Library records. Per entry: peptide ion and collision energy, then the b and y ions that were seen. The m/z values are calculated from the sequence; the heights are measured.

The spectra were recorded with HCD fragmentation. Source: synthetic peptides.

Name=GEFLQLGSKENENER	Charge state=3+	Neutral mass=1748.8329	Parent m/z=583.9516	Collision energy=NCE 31
M/Z	Abund	label
175.1190	94	y1
187.0713	501	b2
304.1616	26	y2
334.1397	467	b3
418.2045	120	y3
447.2238	76	b4
459.7174	151	y7++
503.2334	138	y8++
531.7441	807	y9++
547.2471	86	y4
575.2824	25	b5
588.2862	1000	y10++
652.3155	619	y11++
661.2900	261	y5
688.3665	18	b6
708.8575	787	y12++
782.3917	783	y13++
790.3326	348	y6
918.4276	82	y7
1005.4596	79	y8
1062.4811	306	y9
1175.5651	139	y10
1303.6237	26	y11

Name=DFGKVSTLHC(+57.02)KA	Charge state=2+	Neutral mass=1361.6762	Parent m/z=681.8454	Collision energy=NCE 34
M/Z	Abund	label
218.1499	482	y2
263.1026	307	b2
320.1241	135	b3
378.1806	586	y3
448.2191	153	b4
493.2587	132	b9++
515.2395	561	y4
522.2869	88	y9++
547.2875	360	b5
550.7977	342	y10++
573.2740	96	b10++
624.3319	256	y11++
628.3235	256	y5
634.3195	119	b6
637.3215	297	b11++
729.3712	275	y6
816.4033	1000	y7
848.4512	206	b8
915.4717	944	y8
985.5101	220	b9
1100.5881	246	y10

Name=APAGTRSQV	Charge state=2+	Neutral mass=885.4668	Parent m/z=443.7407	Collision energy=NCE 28
M/Z	Abund	label
118.0863	114	y1
169.0972	252	b2
240.1343	50	b3
246.1448	21	y2
385.2012	16	b8++
408.2221	1000	y8++
590.3256	39	y5
647.3471	390	y6
718.3842	782	y7
815.4370	99	y8

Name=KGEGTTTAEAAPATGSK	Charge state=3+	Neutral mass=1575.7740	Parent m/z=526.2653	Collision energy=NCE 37
M/Z	Abund	label
147.1128	105	y1
186.1237	23	b2
234.1448	44	y2
280.6556	393	y6++
291.1663	125	y3
316.1741	27	y7++
392.2140	280	y4
463.2511	167	y5
473.2354	57	b5
560.3038	1000	y6
574.2831	60	b6
631.3409	233	y7
675.3308	182	b7
702.3781	249	y8
746.3679	262	b8
831.4207	97	y9
875.4105	274	b9
902.4578	47	y10
946.4476	138	b10

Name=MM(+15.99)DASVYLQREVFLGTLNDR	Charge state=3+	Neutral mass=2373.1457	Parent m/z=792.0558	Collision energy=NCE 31
M/Z	Abund	label
175.1190	221	y1
279.0832	169	b2
394.1101	178	b3
465.1472	63	b4
552.1793	13	b5
618.3206	20	y5
660.3569	60	y11++
670.8023	47	b11++
675.3420	202	y6
720.3365	14	b12++
724.3862	70	y12++
780.9283	168	y13++
788.4261	93	y7
862.4600	456	y14++
911.9941	187	y15++
935.4945	174	y8
955.5101	550	y16++
991.0287	374	y17++
1034.5629	23	y9
1048.5422	1000	y18++
1122.0599	102	y19++
1163.6055	19	y10

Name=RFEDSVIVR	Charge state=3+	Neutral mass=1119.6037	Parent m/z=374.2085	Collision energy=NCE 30
M/Z	Abund	label
175.1190	483	y1
194.1394	24	y3++
274.1874	393	y2
304.1768	105	b2
387.2714	1000	y3
433.2194	179	b3
486.3398	147	y4
548.2463	623	b4
573.3719	23	y5
635.2784	525	b5
734.3468	86	b6

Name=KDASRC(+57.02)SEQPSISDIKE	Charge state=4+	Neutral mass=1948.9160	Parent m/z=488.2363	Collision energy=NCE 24
M/Z	Abund	label
148.0604	150	y1
244.1292	8	b2
252.6368	3	y4++
276.1554	129	y2
296.1529	119	y5++
312.1397	4	b8+++
352.6949	50	y6++
354.8260	60	b9+++
359.6687	5	b6++
387.1769	15	b10+++
389.2395	181	y3
403.1847	22	b7++
416.1875	226	b11+++
444.7373	202	y8++
453.8822	4	b12+++
467.7060	164	b8++
482.8929	54	b13+++
504.2664	121	y4
531.7353	1000	b9++
573.2878	19	y10++
580.2617	21	b10++
591.2985	611	y5
623.7776	438	b11++
680.3197	61	b12++
704.3825	234	y6
781.3492	10	b14++
791.4146	36	y7
837.8912	4	b15++
888.4673	25	y8
1062.4633	5	b9

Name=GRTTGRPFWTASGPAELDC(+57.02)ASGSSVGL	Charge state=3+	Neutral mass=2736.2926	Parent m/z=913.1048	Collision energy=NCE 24
M/Z	Abund	label
132.1019	82	y1
189.1234	407	y2
288.1918	252	y3
530.2778	144	b9++
580.8016	247	b10++
616.3202	234	b11++
659.8362	270	b12++
688.3469	340	b13++
772.3918	315	b15++
836.9131	807	b16++
893.4552	621	b17++
950.9686	735	b18++
1066.5026	1000	b20++
1110.0186	491	b21++
1138.5293	291	b22++
1182.0453	641	b23++
1225.5613	786	b24++
1275.0955	464	b25++
1303.6062	157	b26++

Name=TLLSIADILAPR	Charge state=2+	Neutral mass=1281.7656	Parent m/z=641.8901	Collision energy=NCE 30
M/Z	Abund	label
175.1190	22	y1
215.1390	588	b2
272.1717	78	y2
328.2231	120	b3
343.2088	103	y3
415.2551	124	b4
456.2929	112	y4
528.3392	17	b5
534.8242	46	y10++
569.3770	190	y5
684.4039	241	y6
755.4410	1000	y7
868.5251	328	y8
955.5571	592	y9
1068.6411	331	y10

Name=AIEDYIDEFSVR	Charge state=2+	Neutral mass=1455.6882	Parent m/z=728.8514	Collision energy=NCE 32
M/Z	Abund	label
175.1190	260	y1
185.1284	542	b2
274.1874	46	y2
314.1711	66	b3
361.2194	149	y3
429.1980	169	b4
508.2878	267	y4
572.2695	24	y9++
592.2613	93	b5
637.3304	466	y5
705.3454	11	b6
752.3574	1000	y6
865.4414	747	y7
1028.5048	535	y8
1143.5317	662	y9
1272.5742	777	y10
1282.5837	13	b11

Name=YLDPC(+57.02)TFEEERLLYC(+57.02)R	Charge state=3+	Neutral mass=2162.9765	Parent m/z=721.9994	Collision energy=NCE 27
M/Z	Abund	label
175.1190	34	y1
277.1547	115	b2
392.1816	124	b3
440.7447	11	y6++
505.2660	25	y7++
569.7873	15	y8++
634.3086	26	y9++
707.8428	43	y10++
758.3666	75	y11++
838.3820	64	y12++
886.9084	1000	y13++
944.4218	515	y14++
1000.9639	79	y15++